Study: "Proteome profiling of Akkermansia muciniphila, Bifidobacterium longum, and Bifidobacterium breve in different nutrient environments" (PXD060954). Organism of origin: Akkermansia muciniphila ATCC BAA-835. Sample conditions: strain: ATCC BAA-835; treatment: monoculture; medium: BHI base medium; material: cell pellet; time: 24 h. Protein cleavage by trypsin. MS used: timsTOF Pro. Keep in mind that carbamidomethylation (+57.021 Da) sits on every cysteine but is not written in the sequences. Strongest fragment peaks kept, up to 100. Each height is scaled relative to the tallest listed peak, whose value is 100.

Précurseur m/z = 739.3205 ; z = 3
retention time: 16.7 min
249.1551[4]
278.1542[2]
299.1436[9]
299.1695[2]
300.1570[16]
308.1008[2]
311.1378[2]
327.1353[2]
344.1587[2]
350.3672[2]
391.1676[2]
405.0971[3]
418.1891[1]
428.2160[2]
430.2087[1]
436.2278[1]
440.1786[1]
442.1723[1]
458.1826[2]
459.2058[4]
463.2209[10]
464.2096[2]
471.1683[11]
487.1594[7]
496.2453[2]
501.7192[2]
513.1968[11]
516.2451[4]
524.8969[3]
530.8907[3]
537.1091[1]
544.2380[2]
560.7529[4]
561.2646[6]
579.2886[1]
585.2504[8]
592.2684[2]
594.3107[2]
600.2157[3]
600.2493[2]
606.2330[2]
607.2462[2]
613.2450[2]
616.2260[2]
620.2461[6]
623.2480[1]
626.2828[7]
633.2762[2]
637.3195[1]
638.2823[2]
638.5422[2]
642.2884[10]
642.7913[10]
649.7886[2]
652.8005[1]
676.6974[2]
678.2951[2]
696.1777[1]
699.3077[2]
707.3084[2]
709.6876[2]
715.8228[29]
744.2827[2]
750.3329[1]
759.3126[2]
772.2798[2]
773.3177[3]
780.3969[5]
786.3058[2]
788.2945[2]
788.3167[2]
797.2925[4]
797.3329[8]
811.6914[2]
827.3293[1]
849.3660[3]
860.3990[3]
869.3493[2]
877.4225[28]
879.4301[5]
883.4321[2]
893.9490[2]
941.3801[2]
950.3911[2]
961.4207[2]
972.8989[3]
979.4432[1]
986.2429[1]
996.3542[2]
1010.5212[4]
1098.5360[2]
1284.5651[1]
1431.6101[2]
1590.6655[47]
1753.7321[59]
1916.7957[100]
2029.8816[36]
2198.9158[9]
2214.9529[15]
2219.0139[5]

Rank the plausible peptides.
{"DAIYYCFYENPGEHNAPR": "secure"}

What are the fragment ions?
594.3107 (y5); 877.4225 (y8 +PGE); 496.2453 (y9^2+ +N); 560.7529 (y10^2+ +E); 642.2884 (y11^2+ +Y); 715.8228 (y12^2+ +F); 1590.6655 (y13 +C); 1753.7321 (y14 +Y); 1916.7957 (y15 +Y); 2029.8816 (y16 +I); 300.1570 (b3 +DAI); 463.2209 (b4 +Y); 626.2828 (b5 +Y); 786.3058 (b6 +C); 972.8989 (b16^2+); 860.3990 (y8-17); 430.2087 (y8-18^2+); 633.2762 (y11-18^2+); 707.3084 (y12-17^2+); 950.3911 (y15-17^2+); 311.1378 (internal FY); 327.1353 (internal YY); 440.1786 (internal FYE); 471.1683 (internal YCF); 487.1594 (internal YYC); 600.2493 (internal IYYC); 642.7913 (y11^2+ iso1)

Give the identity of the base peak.
That's y15 at m/z 1916.7957, in other words the last 15 residues (YYCFYENPGEHNAPR), charge 1+.

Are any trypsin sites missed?
Zero missed sites.

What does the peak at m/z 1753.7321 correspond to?
m/z 1753.7321, ion y14, the last 14 residues (YCFYENPGEHNAPR), charge 1+.

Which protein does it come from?
Sulfatase (Amuc_1074, B2UR15), residues 455 to 472.